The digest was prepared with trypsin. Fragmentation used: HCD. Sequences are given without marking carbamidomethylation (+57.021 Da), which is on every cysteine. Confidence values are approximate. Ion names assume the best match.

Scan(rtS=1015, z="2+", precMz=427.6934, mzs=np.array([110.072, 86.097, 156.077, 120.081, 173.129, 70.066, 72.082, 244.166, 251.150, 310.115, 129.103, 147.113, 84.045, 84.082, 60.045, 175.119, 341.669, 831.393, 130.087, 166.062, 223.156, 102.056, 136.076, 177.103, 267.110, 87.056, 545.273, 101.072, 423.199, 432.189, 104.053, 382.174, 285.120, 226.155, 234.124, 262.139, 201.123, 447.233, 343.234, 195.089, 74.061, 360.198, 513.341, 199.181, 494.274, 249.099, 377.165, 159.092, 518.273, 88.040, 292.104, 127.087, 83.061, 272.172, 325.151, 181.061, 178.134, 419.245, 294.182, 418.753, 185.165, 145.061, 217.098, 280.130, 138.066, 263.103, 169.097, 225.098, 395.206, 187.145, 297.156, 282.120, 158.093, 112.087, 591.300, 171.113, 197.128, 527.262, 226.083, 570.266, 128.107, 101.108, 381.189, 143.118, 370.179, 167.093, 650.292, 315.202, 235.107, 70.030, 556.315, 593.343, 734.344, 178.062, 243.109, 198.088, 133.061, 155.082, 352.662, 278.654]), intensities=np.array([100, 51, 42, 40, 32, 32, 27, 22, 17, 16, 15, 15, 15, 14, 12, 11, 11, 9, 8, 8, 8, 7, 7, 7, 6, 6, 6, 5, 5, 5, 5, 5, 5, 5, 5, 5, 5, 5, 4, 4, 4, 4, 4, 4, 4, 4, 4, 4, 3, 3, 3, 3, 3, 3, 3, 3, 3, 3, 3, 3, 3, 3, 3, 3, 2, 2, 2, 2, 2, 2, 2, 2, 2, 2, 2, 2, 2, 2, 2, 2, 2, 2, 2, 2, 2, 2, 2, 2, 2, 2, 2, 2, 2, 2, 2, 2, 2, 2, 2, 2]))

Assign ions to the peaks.
* 156.077 = y1 +H
* 285.120 = y2 +E
* 432.189 = y3 +F
* 545.273 = y4 +L
* 341.669 = y5^2 +H
* 370.179 = y6^2 +G
* 310.115 = b3 +DGH
* 423.199 = b4 +L
* 570.266 = b5 +F
* 138.066 = y1-18
* 267.110 = y2-18
* 527.262 = y4-18
* 292.104 = b3-18
* 88.040 = a1
* 145.061 = a2
* 282.120 = a3
* 395.206 = a4
* 167.093 = int(GH-28)
* 195.089 = int(GH)
* 223.156 = int(HL-28)
* 251.150 = int(HL)
* 84.045 = immonium E-18
* 86.097 = immonium L/I
* 102.056 = immonium E
* 110.072 = immonium H
* 120.081 = immonium F

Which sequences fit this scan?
{"DGHLFEH": 0.99}

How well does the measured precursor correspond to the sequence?
The calculated value is m/z 427.6932, and the resulting error is +0.4 ppm.

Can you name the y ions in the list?
y1, y2, y3, y4, y5 and y6.